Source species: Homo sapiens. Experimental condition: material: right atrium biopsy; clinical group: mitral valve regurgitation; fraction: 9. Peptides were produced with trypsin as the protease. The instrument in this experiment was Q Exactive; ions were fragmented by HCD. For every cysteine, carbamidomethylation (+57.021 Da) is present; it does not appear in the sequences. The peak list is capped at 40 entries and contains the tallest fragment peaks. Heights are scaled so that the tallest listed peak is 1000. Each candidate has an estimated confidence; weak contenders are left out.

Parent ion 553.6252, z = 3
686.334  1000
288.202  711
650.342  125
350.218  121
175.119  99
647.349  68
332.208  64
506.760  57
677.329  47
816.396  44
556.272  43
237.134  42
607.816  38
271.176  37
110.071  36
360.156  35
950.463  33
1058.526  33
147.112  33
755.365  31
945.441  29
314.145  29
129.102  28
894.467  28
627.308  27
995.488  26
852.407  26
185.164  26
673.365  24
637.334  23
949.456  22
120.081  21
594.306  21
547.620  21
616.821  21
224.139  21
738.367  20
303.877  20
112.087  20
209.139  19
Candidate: (+27.99)-ERLEAQTRPFDIR - 0.70 or something unlisted - 0.30
Assigned peaks:
686.334  1000 b11^2
288.202  711 y2
650.342  125 ?
350.218  121 ?
175.119  99 y1
647.349  68 y5
332.208  64 ?
506.760  57 b8^2
677.329  47 b11-H2O^2
816.396  44 ?
556.272  43 b4
237.134  42 ?
607.816  38 y10-H2O^2
271.176  37 y2-NH3
110.071  36 ?
360.156  35 int. PFD
950.463  33 ?
1058.526  33 ?
147.112  33 ?
755.365  31 b6
945.441  29 ?
314.145  29 b2
129.102  28 ?
894.467  28 ?
627.308  27 b5
995.488  26 b8-NH3
852.407  26 ?
185.164  26 ?
673.365  24 y11^2
637.334  23 ?
949.456  22 ?
120.081  21 Imm-F
594.306  21 ?
547.620  21 precursor-H2O^3
616.821  21 y10^2
224.139  21 ?
738.367  20 ?
303.877  20 ?
112.087  20 Imm-R-NH3
209.139  19 ?